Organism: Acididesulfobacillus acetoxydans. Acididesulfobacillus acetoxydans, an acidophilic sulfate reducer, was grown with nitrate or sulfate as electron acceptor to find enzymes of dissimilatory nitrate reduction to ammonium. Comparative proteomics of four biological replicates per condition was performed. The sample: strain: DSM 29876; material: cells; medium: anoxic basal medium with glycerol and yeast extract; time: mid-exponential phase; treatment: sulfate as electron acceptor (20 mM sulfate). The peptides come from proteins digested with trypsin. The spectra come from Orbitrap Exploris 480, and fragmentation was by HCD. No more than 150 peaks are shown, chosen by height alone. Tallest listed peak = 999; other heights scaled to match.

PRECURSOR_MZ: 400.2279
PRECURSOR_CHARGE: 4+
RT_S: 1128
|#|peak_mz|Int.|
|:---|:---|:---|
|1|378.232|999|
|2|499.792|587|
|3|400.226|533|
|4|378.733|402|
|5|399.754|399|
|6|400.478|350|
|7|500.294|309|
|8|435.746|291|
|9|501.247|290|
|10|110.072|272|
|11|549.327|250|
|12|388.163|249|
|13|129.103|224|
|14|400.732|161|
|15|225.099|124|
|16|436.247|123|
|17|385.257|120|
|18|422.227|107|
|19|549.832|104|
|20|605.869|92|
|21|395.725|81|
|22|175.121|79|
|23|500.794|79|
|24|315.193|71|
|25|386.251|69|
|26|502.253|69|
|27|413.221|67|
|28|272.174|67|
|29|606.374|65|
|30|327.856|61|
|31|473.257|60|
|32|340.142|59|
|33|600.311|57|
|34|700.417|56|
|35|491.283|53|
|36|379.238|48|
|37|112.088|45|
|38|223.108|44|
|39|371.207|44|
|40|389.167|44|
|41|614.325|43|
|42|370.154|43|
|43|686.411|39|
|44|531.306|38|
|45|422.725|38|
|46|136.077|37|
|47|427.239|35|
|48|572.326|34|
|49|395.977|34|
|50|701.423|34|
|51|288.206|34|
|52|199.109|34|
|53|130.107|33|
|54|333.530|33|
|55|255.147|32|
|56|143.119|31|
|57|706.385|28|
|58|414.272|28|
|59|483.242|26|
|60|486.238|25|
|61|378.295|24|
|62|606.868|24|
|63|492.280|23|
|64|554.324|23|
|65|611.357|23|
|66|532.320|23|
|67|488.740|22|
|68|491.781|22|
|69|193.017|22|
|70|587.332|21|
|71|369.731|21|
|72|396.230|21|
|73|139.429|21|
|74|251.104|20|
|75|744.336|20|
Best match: HSYLVKDVRDIPR
ID confidence: confident
Lower-ranked matches: none in contention
Mass error: +5.5 ppm; Intensity explained: 79%; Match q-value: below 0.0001; Source protein: Acetolactate synthase (DEACI_2331, A0A8S0WP40); Location: 141-153; Taxon: Acididesulfobacillus acetoxydans; Neutral mass: 1596.882 Da; Order not shown by the fragments: H1-S2, V8-D10
Labelled peaks:
110.072 → H immonium
112.088 → R-17 immonium
136.077 → Y immonium
175.121 → y1
223.108 → internal-SY-28
225.099 → b2
251.104 → internal-SY
255.147 → y2-17
272.174 → y2
333.530 → y8(3+)
370.154 → b3-18
371.207 → internal-DVR
378.232 → y6(2+)
378.733 → y6(2+) isotope
379.238 → y6(2+) 2nd isotope
385.257 → y3
388.163 → b3
389.167 → b3 isotope
395.725 → parent-18(4+)
395.977 → parent-18(4+) isotope
396.230 → parent-18(4+) 2nd isotope
400.226 → parent(4+)
400.478 → parent(4+) isotope
400.732 → parent(4+) 2nd isotope
413.221 → b7-18(2+)
422.227 → b7(2+)
422.725 → b7(2+) isotope
435.746 → y7(2+)
436.247 → y7(2+) isotope
491.283 → y8-17(2+)
491.781 → y8-17(2+) isotope
492.280 → y8-17(2+) 2nd isotope
499.792 → y8(2+)
500.294 → y8(2+) isotope
500.794 → y8(2+) 2nd isotope
501.247 → b4
502.253 → b4 isotope
549.327 → y9(2+)
549.832 → y9(2+) isotope
600.311 → b5
605.869 → y10(2+)
606.374 → y10(2+) isotope